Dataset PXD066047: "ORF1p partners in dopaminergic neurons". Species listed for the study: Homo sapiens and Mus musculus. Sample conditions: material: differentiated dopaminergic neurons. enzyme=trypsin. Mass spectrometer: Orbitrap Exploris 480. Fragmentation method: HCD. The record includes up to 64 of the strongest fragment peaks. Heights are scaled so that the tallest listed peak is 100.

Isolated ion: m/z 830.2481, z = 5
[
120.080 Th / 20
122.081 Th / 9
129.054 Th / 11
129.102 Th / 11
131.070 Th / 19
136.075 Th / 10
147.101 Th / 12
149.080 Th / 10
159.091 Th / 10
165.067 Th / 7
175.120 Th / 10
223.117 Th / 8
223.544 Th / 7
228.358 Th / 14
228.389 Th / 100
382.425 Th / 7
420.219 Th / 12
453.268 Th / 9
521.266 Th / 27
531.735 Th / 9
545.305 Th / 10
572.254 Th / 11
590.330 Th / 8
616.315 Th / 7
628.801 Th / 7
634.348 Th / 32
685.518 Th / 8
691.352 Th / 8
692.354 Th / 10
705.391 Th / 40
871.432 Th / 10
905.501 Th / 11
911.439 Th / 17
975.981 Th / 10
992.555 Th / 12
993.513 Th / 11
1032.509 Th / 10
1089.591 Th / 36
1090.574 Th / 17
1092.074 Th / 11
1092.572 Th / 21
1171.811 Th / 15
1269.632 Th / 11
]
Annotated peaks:
mz,ion
120.080,Imm-F
175.120,y1
420.219,y4
453.268,IPIE internal
521.266,y5
545.305,y11++
616.315,b6-H2O
634.348,y6
691.352,b13-H2O++
705.391,y7
905.501,y9
992.555,y10
1089.591,y11
1092.074,y21++
1092.572,y21++ 13C
1269.632,b12-NH3
Ranking:
#1 QGSFTIEKPSPNIPIELIPHINKQTSSTPSSLALTSASR - low
Measured neutral mass: 4146.204 Da